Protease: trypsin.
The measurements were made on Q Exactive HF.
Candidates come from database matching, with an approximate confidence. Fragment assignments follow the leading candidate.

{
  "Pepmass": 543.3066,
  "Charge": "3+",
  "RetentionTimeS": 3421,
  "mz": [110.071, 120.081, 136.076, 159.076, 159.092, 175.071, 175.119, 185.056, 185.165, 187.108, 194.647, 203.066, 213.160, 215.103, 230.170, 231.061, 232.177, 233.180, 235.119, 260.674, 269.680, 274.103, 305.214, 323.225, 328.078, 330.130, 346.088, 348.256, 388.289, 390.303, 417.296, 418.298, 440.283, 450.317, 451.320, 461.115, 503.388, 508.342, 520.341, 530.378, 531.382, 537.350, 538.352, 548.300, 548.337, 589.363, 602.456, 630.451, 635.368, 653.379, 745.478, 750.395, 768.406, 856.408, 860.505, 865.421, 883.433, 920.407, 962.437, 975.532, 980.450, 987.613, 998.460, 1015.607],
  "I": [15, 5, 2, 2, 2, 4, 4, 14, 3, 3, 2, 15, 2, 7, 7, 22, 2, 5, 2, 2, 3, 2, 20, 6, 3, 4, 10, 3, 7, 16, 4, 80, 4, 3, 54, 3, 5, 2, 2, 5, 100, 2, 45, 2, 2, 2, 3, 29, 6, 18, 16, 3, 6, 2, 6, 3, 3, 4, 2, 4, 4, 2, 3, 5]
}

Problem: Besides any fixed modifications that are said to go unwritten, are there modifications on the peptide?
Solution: Yes. Modification(s): a TMTpro tag on the N-terminus and a TMTpro tag on K9.

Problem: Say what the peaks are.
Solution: 175.071 is int DS-CO; 185.056 is int DS-H2O; 185.165 is int IV-CO; 187.108 is int VD-CO; 203.066 is int DS; 213.160 is int IV; 215.103 is int VD; 231.061 is int DD; 260.674 is y2-H2O++; 269.680 is y2++; 305.214 is intact tag; 330.130 is int VDD; 346.088 is int DDD; 390.303 is a1; 418.298 is b1; 451.320 is y1; 461.115 is int DDDD; 503.388 is a2; 520.341 is y2-H2O; 531.382 is b2; 538.352 is y2; 602.456 is a3; 630.451 is b3; 635.368 is y3-H2O; 653.379 is y3; 745.478 is b4; 750.395 is y4-H2O; 768.406 is y4; 860.505 is b5; 865.421 is y5-H2O; 883.433 is y5; 975.532 is b6; 980.450 is y6-H2O; 998.460 is y6

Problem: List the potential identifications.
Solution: [TMTpro]-IIVDDDDSK[TMTpro]
Match confidence: firm

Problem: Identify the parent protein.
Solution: Maspardin (Spg21, Q5XIC4), residues 22 to 30.

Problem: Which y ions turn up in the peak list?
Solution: y1, y2, y3, y4, y5 and y6.

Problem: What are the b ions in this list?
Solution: b1, b2, b3, b4, b5 and b6.